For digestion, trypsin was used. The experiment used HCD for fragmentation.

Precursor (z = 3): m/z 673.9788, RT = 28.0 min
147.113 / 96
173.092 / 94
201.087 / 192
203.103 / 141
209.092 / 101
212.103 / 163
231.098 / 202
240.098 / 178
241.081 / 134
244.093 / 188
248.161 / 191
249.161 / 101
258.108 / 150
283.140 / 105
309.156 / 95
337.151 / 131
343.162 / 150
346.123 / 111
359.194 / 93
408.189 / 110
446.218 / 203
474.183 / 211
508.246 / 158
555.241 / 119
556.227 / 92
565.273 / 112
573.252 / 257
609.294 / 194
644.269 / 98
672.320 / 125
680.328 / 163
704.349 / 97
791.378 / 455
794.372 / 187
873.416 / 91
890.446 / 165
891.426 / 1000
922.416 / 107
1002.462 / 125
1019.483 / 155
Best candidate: TEDQVVAEEQPNATMETK
Conf.: 0.99
Also possible: nothing close
Modifications: none | Molecular formula: C82H134N22O35S | Theoretical neutral mass: 2018.9103 Da | Precursor mass error: +2.1 ppm | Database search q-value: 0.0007 | Termini: one end was not made by the enzyme
Ion assignments: {"147.113": "y1", "173.092": "int(AT)", "201.087": "int(AE)", "203.103": "a2", "212.103": "int(PN)", "231.098": "b2", "240.098": "int(EQ-H2O)", "244.093": "int(DQ)", "248.161": "y2", "258.108": "int(EQ)", "283.140": "int(PNA)", "343.162": "int(DQV)", "346.123": "b3", "359.194": "y3-H2O", "446.218": "y8++", "474.183": "b4", "508.246": "y4", "555.241": "b5-H2O", "556.227": "b5-NH3", "573.252": "b5", "609.294": "y5", "644.269": "int(PNATME)", "672.320": "b6", "680.328": "y6", "794.372": "y7", "873.416": "y8-H2O", "891.426": "y8", "1002.462": "y9-NH3", "1019.483": "y9"}